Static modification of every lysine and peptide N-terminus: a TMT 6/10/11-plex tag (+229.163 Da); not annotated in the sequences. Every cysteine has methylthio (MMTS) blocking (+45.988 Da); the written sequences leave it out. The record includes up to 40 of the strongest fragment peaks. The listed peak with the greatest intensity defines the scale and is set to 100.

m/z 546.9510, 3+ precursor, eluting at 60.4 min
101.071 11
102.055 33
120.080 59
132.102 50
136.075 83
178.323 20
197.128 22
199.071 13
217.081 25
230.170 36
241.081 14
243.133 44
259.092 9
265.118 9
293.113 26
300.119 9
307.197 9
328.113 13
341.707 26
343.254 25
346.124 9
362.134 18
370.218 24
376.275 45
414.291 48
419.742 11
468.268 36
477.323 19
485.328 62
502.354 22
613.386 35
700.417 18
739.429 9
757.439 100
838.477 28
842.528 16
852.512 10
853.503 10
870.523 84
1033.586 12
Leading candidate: LAAQSGLYESEEL (confident)
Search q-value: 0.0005
Organism: Mus musculus
Precursor neutral mass: 1637.831 Da
Marked peaks: 757.439 = b6, 870.523 = b7, 136.075 = imm(Y), 485.328 = b3, 132.102 = y1, 414.291 = b2, 243.133 = y2-18, 230.170 = whole tag, 613.386 = b4, 102.055 = imm(E), 293.113 = YE internal, 217.081 = ES internal, 343.254 = b1, 700.417 = b5, 842.528 = a7, 241.081 = EE-18 internal, 199.071 = ES-18 internal, 328.113 = ESE-18 internal, 1033.586 = b8, 101.071 = imm(Q), 853.503 = b7-17, 852.512 = b7-18, 265.118 = YE-28 internal, 346.124 = ESE internal, 259.092 = EE internal, 739.429 = b6-18

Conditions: The material is from Mus musculus. Sample details: strain: C57BL/6J; material: quadriceps muscle; extract: TiO2 phosphopeptide enrichment (acetyl-lysine flow-through); sex: female; mixed groups: young, aged, aged + Corylin, pooled reference. Digestion protease: trypsin. Acquisition instrument: Orbitrap Fusion Lumos.